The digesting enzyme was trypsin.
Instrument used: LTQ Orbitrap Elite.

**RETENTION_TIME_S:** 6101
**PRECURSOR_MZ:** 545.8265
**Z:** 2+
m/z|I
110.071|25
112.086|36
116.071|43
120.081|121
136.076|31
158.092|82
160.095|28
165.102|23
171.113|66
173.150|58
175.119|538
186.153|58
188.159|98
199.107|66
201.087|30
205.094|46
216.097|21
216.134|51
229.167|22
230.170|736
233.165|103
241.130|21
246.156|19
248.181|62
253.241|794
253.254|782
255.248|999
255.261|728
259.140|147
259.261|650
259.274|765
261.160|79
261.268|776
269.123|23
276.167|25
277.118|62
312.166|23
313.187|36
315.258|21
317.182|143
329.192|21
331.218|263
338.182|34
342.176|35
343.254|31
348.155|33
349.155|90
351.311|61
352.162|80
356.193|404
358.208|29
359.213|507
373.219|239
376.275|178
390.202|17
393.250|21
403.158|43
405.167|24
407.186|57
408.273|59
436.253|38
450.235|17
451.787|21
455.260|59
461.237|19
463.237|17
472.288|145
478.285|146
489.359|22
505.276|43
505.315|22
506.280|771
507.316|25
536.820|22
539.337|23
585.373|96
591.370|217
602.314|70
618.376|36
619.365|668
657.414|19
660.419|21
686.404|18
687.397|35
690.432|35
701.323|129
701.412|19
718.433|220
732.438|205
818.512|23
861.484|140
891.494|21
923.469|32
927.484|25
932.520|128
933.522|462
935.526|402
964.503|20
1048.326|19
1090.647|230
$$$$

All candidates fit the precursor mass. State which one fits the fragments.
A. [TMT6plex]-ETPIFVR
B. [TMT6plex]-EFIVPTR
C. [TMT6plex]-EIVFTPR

[TMT6plex]-EFIVPTR, candidate B. Series b and y, matched ions: 3 for A, 10 for B and 7 for C.

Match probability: 98%
Identified fragments: {"b2": 506.280, "cleaved tag": 230.170, "b3": 619.365, "y1": 175.119, "b1": 359.213, "y3-NH3": 356.193, "a1": 331.218, "y3": 373.219, "prec": 1090.647, "b4": 718.433, "a3": 591.370, "y6": 732.438, "y2-NH3": 259.140, "a2": 478.285, "y4": 472.288, "imm F": 120.081, "y5": 585.373, "y1-NH3": 158.092, "y4-NH3": 455.260, "imm R-NH3": 112.086, "y6-NH3^2": 358.208, "y2": 276.167, "prec-H2O^2": 536.820}